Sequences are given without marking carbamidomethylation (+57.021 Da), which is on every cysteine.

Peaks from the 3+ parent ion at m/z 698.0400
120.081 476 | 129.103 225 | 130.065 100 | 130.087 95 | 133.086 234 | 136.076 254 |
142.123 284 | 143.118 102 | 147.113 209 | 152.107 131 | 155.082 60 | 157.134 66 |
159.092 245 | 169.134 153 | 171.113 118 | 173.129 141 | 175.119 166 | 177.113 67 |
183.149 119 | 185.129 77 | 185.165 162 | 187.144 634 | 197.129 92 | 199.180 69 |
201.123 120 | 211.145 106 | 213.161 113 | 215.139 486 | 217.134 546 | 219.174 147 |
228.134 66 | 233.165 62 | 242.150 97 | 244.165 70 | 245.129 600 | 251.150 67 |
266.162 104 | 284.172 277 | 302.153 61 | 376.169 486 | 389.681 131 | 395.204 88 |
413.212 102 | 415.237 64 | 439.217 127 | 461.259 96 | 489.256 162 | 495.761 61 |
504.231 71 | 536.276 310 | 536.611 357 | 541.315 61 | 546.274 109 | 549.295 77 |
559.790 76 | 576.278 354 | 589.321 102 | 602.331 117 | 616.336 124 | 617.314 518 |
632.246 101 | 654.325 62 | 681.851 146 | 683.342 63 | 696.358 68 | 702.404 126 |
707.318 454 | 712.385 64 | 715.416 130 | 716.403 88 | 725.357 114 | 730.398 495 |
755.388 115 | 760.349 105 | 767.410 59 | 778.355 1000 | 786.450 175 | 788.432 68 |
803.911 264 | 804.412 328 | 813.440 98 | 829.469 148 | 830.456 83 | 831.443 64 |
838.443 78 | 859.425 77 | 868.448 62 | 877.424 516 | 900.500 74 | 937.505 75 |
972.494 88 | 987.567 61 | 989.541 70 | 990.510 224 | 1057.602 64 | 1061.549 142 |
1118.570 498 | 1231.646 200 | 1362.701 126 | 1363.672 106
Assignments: 120.08 = imm. F, 129.10 = y1-H2O, 130.09 = y1-NH3, 136.08 = imm. Y, 147.11 = y1, 242.15 = internal LGA, 244.17 = a2, 266.16 = y2-H2O, 284.17 = y2, 302.15 = internal MLG, 376.17 = internal PFM, 389.68 = y6++, 395.20 = y3-H2O, 413.21 = y3, 415.24 = internal LVAM, 439.22 = y7++, 489.26 = internal PFML, 495.76 = y8++, 546.27 = internal PFMLG, 559.79 = y10++, 576.28 = y4, 616.34 = y11++, 617.31 = internal PFMLGA, 681.85 = y12++, 707.32 = y5, 755.39 = y13++, 760.35 = y6-H2O, 778.36 = y6, 803.91 = y14++, 804.41 = y14++ 13C, 831.44 = b15-H2O++, 859.43 = y7-H2O, 877.42 = y7, 972.49 = y8-H2O, 990.51 = y8, 1061.55 = y9, 1118.57 = y10, 1231.65 = y11, 1362.70 = y12
Rank 1: (ac)-TKLTPFMLGALVAMYEHK
ID confidence: 65%
Close rivals: TK(ac)LTPFMLGALVAMYEHK (prob. 35%)
Species: Homo sapiens | Measured neutral mass: 2091.098 Da

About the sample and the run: Sample from Homo sapiens. Conditions of this sample: run type: fraction series; strain: HEK293; material: cells; dose: 250 µg peptide; fraction: 06. The method of fragmentation was HCD.